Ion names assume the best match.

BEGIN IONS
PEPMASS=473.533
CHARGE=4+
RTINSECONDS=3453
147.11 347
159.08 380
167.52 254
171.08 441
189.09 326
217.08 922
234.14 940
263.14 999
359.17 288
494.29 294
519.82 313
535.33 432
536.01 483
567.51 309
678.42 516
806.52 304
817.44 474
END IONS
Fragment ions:
* 147.11 = y1 +K
* 234.14 = y2 +S
* 494.29 = y4 +FL
* 678.42 = y6 +AL
* 806.52 = y7 +K
* 535.33 = y14(3+)
* 217.08 = b2 +TD
* 189.09 = a2
* 359.17 = internal PFN
Assignment: TDAPFNKVVLKALFLSK
How sure: highly likely
Lower-ranked matches: none in contention
PTMs: none | Monoisotopic mass: 1890.0979 Da | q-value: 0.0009 | From protein: Large ribosomal subunit protein eL18B (RPL18B, P0CX50) | Species: Saccharomyces cerevisiae | Precursor neutral mass: 1890.103 Da | Order not fixed by the main ion series: T1-D2, P4-L10, A12-L13, F14-L15

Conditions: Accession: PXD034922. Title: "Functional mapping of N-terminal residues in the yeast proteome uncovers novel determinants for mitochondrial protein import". The sample is from Saccharomyces cerevisiae. Experimental condition: strain: BY4741; material: cells; genotype: ARD1-protein A tagged; treatment: bait Ard1p (NatA); extract: IgG affinity purification of translating ribosomes (sel-TRAP). Digestion of the proteins employed trypsin. Instrument and fragmentation method: Q Exactive, HCD.